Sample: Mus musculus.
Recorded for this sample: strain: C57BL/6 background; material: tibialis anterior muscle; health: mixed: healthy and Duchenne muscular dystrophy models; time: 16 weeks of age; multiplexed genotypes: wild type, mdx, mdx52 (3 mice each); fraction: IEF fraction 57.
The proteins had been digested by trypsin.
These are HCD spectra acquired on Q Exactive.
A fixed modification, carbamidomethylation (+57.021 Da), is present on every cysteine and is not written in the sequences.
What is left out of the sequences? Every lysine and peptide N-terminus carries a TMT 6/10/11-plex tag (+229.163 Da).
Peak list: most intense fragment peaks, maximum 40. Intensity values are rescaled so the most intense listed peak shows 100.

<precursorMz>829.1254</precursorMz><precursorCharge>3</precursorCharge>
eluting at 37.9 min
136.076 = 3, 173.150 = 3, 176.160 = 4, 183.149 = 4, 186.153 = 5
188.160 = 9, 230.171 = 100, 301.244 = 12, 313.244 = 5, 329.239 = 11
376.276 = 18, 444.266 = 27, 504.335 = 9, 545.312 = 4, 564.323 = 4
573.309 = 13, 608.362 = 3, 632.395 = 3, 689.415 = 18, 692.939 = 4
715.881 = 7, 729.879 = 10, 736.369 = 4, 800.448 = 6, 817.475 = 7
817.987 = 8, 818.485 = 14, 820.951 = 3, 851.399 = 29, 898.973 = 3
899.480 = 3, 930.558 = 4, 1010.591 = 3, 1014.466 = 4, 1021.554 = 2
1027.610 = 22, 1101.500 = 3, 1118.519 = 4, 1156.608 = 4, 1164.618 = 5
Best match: VDEYDYSKPIQGQQK
ID confidence: high
Precursor mass error: +3.0 ppm; Explained intensity: 86%; Cleavages seen: 14 of 14; Observed mass: 2484.354 Da; Order not fixed by the main ion series: none
Peaks accounted for: 136.076 = imm. Y; 230.171 = whole tag; 301.244 = a1; 329.239 = b1; 376.276 = y1; 444.266 = b2; 504.335 = y2; 545.312 = a3; 573.309 = b3; 608.362 = int(YSK); 632.395 = y3; 689.415 = y4; 692.939 = y8^2; 729.879 = b8^2; 736.369 = b4; 800.448 = y5-NH3; 817.475 = y5; 817.987 = y10^2; 818.485 = y10^2+i; 851.399 = b5; 898.973 = b11^2; 899.480 = b11^2+i; 930.558 = y6; 1010.591 = y7-NH3; 1014.466 = b6; 1021.554 = y13^2; 1027.610 = y7; 1101.500 = b7